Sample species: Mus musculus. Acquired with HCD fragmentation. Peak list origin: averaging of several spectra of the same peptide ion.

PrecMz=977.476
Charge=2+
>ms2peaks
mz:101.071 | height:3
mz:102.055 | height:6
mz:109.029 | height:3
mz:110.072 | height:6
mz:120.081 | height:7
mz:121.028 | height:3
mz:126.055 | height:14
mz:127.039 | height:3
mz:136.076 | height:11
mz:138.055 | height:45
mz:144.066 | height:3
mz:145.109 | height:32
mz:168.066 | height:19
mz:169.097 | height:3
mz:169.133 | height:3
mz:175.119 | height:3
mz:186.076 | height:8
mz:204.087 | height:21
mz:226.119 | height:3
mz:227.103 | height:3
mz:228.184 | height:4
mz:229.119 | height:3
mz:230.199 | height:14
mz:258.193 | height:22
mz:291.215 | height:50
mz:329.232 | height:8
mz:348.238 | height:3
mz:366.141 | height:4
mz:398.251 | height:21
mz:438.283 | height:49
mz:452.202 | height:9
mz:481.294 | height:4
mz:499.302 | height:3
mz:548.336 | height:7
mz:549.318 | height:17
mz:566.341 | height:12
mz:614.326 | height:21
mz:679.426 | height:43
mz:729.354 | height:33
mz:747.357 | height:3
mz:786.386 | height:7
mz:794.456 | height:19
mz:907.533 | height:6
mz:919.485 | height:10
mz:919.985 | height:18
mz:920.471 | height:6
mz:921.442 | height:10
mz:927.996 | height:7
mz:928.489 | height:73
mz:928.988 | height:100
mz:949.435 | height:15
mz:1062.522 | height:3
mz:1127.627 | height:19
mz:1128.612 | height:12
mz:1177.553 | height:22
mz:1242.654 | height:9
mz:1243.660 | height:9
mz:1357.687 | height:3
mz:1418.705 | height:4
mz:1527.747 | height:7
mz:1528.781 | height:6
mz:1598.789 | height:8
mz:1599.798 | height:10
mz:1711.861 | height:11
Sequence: (itraq4)-LAS(ph)TDDGYIDLQFK(itraq4)
Estimated confidence: very likely, 90%
Also possible: (itraq4)-LAST(ph)DDGYIDLQFK(itraq4) - long shot, 5%
Localization is not certain.
Matched intensity: 74%; Bond coverage: 11 of 13; Source protein: Transmembrane protein 230 (Tmem230, Q8CIB6); Stretches of unproven order: S3-T4, G7-Y8
Annotation (top candidate):
  291.215 y1
  438.283 y2
  566.341 y3
  679.426 y4
  794.456 y5
  907.533 y6
  1127.627 y8
  1242.654 y9
  1357.687 y10
  258.193 b1
  329.232 b2
  548.336 y3-H2O
  549.318 y3-NH3
  1527.747 y12-H3PO4
  1598.789 y13-H3PO4
  398.251 b3-H3PO4
  499.302 b4-H3PO4
  614.326 b5-H3PO4
  729.354 b6-H3PO4
  786.386 b7-H3PO4
  949.435 b8-H3PO4
  1062.522 b9-H3PO4
  1177.553 b10-H3PO4
  1418.705 b12-H3PO4
  230.199 a1
  928.489 precursor-H3PO4++
  229.119 ID internal
  101.071 imm Q
  120.081 imm F
  136.076 imm Y
  145.109 whole tag
  928.988 precursor-H3PO4++ isotope
  1128.612 y8 isotope
  1243.660 y9 isotope
  1599.798 y13-H3PO4 isotope